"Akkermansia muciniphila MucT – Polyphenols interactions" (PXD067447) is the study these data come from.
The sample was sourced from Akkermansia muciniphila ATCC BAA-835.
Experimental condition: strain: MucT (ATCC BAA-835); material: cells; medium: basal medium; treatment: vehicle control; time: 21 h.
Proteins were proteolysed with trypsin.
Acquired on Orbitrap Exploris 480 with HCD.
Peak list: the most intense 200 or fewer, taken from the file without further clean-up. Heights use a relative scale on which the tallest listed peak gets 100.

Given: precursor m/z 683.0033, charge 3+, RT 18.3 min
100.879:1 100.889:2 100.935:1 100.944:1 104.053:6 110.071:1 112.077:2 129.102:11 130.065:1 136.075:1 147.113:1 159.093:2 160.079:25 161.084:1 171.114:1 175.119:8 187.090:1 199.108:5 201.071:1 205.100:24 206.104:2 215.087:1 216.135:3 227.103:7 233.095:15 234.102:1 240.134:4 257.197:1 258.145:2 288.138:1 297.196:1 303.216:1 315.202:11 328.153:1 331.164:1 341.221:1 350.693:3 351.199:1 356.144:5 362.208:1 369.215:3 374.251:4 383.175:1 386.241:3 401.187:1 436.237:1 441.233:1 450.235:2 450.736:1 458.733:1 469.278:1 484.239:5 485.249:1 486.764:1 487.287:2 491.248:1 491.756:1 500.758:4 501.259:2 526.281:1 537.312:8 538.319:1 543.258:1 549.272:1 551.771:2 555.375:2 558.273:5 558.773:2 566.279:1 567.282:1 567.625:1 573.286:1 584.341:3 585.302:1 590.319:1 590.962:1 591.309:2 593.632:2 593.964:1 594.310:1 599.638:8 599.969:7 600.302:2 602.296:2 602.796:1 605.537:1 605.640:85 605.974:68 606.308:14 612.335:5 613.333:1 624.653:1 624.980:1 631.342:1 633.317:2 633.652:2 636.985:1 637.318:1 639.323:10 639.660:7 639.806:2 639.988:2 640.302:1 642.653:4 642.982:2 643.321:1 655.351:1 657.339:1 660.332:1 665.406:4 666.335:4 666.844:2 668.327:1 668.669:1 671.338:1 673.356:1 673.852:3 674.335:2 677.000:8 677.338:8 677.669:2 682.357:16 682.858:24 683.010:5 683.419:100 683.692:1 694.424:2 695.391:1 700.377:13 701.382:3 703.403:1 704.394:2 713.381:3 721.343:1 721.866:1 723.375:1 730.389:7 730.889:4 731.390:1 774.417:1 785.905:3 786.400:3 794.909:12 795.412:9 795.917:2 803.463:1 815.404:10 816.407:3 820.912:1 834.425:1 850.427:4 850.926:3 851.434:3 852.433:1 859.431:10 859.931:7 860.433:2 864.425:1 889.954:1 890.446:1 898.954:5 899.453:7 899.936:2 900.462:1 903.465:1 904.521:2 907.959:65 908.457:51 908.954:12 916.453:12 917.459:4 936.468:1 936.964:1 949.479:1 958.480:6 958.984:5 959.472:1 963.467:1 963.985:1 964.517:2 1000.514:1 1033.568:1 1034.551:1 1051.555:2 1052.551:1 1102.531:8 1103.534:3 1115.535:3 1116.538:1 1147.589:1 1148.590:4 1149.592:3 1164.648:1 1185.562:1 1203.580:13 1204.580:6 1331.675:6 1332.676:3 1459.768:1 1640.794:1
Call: MTPEEKKTWTDYYAKR (prob. 99%)
Mods: none
Chemical formula: C92H139N23O28S
Calculated mass: 2045.9881 Da
Error: +0.0 ppm
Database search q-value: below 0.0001
Protein match: Sulfatase (Amuc_1074, B2UR15)
Taxon: Akkermansia muciniphila
Residues the ladder does not order: none
What each peak is:
104.053	imm M
136.075	imm Y
159.093	imm W
171.114	int(TP-CO)
175.119	y1
199.108	int(TP)
205.100	a2
206.104	a2 isotope
215.087	b2-H2O
227.103	int(PE)
233.095	b2
234.102	b2 isotope
240.134	int(EK-H2O)
257.197	int(KK)
258.145	int(EK)
303.216	y2
328.153	int(TPE)
350.693	y5(2+)
356.144	int(PEE)
374.251	y3
386.241	int(EKK)
458.733	y7(2+)
484.239	int(PEEK)
487.287	int(EKKT)
537.312	y4
538.319	y4 isotope
543.258	y8-NH3(2+)
551.771	y8(2+)
566.279	b9(2+)
573.286	y13(3+)
602.296	y9(2+)
602.796	y9(2+) isotope
605.640	y14(3+)
605.974	y14(3+) isotope
606.308	y14(3+) 2nd isotope
612.335	int(PEEKK)
613.333	int(PEEKK) isotope
639.323	y15(3+)
639.660	y15(3+) isotope
657.339	y10-H2O(2+)
666.335	y10(2+)
677.000	p-H2O(3+)
677.338	p-H2O(3+) isotope
677.669	p-H2O(3+) 2nd isotope
700.377	y5
701.382	y5 isotope
713.381	int(PEEKKT)
730.389	y11(2+)
730.889	y11(2+) isotope
731.390	y11(2+) 2nd isotope
785.905	y12-H2O(2+)
786.400	y12-H2O(2+) isotope
794.909	y12(2+)
795.412	y12(2+) isotope
795.917	y12(2+) 2nd isotope
815.404	y6
816.407	y6 isotope
850.427	y13-H2O(2+)
850.926	y13-H2O(2+) isotope
851.434	y13-H2O(2+) 2nd isotope
859.431	y13(2+)
859.931	y13(2+) isotope
860.433	y13(2+) 2nd isotope
898.954	y14-H2O(2+)
899.453	y14-H2O(2+) isotope
907.959	y14(2+)
908.457	y14(2+) isotope
908.954	y14(2+) 2nd isotope
916.453	y7
917.459	y7 isotope
949.479	y15-H2O(2+)
958.480	y15(2+)
958.984	y15(2+) isotope
1102.531	y8
1103.534	y8 isotope
1185.562	y9-H2O
1203.580	y9
1204.580	y9 isotope
1331.675	y10
1332.676	y10 isotope
1459.768	y11